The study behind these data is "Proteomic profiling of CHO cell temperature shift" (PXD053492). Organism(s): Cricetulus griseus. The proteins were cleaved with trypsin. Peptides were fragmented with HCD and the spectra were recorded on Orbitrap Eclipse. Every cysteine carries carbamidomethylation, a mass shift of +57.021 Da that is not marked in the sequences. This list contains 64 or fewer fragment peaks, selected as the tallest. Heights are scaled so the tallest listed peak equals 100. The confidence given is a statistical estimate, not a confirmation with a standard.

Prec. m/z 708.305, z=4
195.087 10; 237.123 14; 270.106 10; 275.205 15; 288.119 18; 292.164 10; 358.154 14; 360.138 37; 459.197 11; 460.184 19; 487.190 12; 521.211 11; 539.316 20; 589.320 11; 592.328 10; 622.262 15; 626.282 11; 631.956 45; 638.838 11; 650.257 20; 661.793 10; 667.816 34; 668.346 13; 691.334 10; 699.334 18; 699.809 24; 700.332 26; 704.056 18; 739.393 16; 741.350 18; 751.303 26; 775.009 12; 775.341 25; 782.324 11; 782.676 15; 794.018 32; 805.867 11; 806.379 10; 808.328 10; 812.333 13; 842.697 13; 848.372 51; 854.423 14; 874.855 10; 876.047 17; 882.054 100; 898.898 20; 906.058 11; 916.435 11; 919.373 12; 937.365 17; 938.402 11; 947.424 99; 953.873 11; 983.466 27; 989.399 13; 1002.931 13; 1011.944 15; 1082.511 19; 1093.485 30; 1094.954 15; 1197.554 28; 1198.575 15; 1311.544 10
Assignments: 275.21 [y2 +KK]; 539.32 [y4 +TY]; 739.39 [y6 +AE]; 854.42 [y7 +D]; 983.47 [y8 +E]; 1197.55 [y10 +DV]; 667.82 [y11 2+ +H]; 741.35 [y12 2+ +F]; 805.87 [y13 2+ +E]; 898.90 [y15 2+ +GE]; 947.42 [y16 2+ +P]; 631.96 [y16 3+]; 1011.94 [y17 2+ +E]; 1093.49 [y18 2+ +Y]; 775.01 [y19 3+ +H]; 794.02 [y20 3+ +G]; 848.37 [y21 3+ +Y]; 882.05 [y22 3+ +T]; 661.79 [y22 4+]; 288.12 [b3 +N(deam)AT]; 808.33 [b7]; 937.37 [b8 +E]; 874.86 [b15 2+]; 1002.93 [y17-H2O 2+]; 270.11 [b3-H2O]; 919.37 [b8-H2O]; 460.18 [b8-H2O 2+]; 704.06 [precursor-NH3 4+]; 195.09 [internal GH]; 292.16 [internal YK]; 358.15 [internal YGH]; 459.20 [internal TYGH]; 487.19 [internal GHYE]; 521.21 [internal YGHY]; 775.34 [y19 3+ isotope]
Possible peptides:
  N(deam)ATYGHYEPGEEFHDVEDAETYKK (0.95)
Modified residues: deamidation on N1
Elemental formula: C125H172N30O46
Calculated monoisotopic mass: 2829.2042 Da
Share of listed intensity explained: 65%
Precursor neutral mass: 2829.191 Da
Residues whose order the peaks leave open: N1-A2, G10-E11, A19-E20, T21-Y22